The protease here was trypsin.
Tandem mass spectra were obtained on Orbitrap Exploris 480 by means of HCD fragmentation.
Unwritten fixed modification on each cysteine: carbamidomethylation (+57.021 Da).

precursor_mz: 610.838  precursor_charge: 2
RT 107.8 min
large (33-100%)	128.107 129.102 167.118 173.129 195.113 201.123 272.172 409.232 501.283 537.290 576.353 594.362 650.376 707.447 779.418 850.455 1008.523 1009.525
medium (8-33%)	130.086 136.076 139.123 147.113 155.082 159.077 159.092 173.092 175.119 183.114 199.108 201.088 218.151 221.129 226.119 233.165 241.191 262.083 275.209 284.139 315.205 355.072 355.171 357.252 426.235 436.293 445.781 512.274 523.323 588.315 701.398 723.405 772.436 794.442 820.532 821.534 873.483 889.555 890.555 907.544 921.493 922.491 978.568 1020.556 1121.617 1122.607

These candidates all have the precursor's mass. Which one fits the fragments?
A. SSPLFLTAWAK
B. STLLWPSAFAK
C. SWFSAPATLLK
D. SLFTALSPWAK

D, peptide SLFTALSPWAK.

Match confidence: 0.99
Peak annotations: 129.102 [y1-H2O], 130.086 [y1-NH3], 147.113 [y1], 159.092 [W immonium], 173.129 [a2], 183.114 [b2-H2O], 201.123 [b2], 218.151 [y2], 501.283 [y4], 588.315 [y5], 701.398 [y6], 772.436 [y7], 873.483 [y8], 1020.556 [y9]